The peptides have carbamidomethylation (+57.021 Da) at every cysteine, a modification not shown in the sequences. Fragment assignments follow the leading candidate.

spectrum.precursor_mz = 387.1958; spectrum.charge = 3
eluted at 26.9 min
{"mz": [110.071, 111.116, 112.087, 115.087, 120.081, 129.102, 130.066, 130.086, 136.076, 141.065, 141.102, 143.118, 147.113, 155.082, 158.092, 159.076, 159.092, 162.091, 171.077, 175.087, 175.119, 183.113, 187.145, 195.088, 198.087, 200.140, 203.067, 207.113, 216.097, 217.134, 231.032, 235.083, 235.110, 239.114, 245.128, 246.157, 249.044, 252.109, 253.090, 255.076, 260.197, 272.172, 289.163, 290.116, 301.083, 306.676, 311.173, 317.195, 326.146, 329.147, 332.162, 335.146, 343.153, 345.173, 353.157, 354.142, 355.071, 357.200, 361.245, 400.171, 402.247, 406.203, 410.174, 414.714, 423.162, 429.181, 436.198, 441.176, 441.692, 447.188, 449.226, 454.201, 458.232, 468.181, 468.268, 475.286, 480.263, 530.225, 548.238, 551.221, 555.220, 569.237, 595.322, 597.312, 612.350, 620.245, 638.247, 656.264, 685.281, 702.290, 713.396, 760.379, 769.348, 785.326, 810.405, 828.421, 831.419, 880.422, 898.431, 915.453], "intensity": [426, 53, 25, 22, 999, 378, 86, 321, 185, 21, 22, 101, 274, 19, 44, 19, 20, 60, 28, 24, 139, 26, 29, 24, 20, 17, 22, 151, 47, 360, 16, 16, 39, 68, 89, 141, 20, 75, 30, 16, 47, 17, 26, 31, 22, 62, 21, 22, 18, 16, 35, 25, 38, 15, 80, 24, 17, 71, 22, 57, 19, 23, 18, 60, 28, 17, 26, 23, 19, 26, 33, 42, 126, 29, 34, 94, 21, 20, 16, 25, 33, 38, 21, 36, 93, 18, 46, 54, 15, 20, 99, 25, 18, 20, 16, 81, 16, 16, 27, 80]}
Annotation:
- 147.11: y1
- 260.20: y2
- 361.25: y3
- 475.29: y4
- 612.35: y5
- 306.68: y5++
- 713.40: y6
- 357.20: y6++
- 828.42: y7
- 414.71: y7++
- 915.45: y8
- 458.23: y8++
- 245.13: b2
- 332.16: b3
- 447.19: b4
- 548.24: b5
- 343.15: b6++
- 400.17: b7++
- 129.10: y1-H2O
- 130.09: y1-NH3
- 595.32: y5-NH3
- 810.41: y7-H2O
- 406.20: y7-NH3++
- 898.43: y8-NH3
- 449.23: y8-H2O++
- 429.18: b4-H2O
- 530.23: b5-H2O
- 441.69: b8-H2O++
- 217.13: a2
- 198.09: int. NT-H2O
- 203.07: int. SN[Deamidated]
- 207.11: int. FS-CO
- 216.10: int. NT
- 235.11: int. FS
- 239.11: int. TH
- 252.11: int. HN
- 335.15: int. THN-H2O
- 353.16: int. THN
- 354.14: int. N[Deamidated]TH
- 441.18: int. SN[Deamidated]TH
- 454.20: int. THNT
- 468.18: int. N[Deamidated]THN
- 110.07: imm H
- 120.08: imm F
Interpretation: PFSN[Deamidated]THNTLK
Match confidence: 99%
Mods: deamidation on N4
Theoretical neutral mass: 1158.5669 Da
Share of listed intensity explained: 71%
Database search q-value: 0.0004
From protein: Creatine kinase B-type (CKB, P00567)
Neutral mass: 1158.566 Da
Order not fixed by the main ion series: P1-F2

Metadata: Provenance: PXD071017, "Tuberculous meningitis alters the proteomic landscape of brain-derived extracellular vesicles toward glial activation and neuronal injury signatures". The sample was obtained from Oryctolagus cuniculus. Experimental condition: material: brain-derived extracellular vesicles. Peptides were generated by digestion with trypsin. Measurements were performed with Orbitrap Exploris 240 as the instrument.